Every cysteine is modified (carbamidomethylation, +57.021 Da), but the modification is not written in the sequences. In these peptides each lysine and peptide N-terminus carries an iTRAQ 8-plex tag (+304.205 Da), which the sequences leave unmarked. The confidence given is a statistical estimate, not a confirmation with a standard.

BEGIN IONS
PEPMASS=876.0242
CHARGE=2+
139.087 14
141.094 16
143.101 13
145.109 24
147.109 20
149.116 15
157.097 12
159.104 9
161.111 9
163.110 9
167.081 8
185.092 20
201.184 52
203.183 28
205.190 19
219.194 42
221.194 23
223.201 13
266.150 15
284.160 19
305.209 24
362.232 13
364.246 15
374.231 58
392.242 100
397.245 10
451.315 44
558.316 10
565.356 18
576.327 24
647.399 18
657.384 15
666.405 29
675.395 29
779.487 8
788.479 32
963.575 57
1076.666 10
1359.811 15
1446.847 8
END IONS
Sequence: SPSVLPSITNK
Probability correct: 0.99
PTMs: only the fixed ones; Formula: C64[13C]14H135N19[15N]2O23; Calculated mass: 1750.0450 Da; Error: -6.4 ppm; Matched intensity: 58%; Species: Phaeodactylum tricornutum; Measured neutral mass: 1750.034 Da; Order not shown by the fragments: P2-S3, P6-S7
Interpreted peaks: 451.315 -> y1; 565.356 -> y2; 666.405 -> y3; 779.487 -> y4; 963.575 -> y6; 1076.666 -> y7; 1359.811 -> y10; 392.242 -> b1; 576.327 -> b3; 675.395 -> b4; 788.479 -> b5; 558.316 -> b3-H2O; 657.384 -> b4-H2O; 364.246 -> a1; 647.399 -> a4; 157.097 -> internal PS-CO; 167.081 -> internal PS-H2O; 185.092 -> internal PS; 266.150 -> internal PSV-H2O; 284.160 -> internal PSV; 397.245 -> internal PSVL; 305.209 -> whole tag

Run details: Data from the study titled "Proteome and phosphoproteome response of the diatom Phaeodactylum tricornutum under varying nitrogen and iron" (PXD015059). The biological source of the sample is Phaeodactylum tricornutum. Sample details: material: cells. The peptides come from proteins digested with trypsin. Which instrument? LTQ Orbitrap Velos.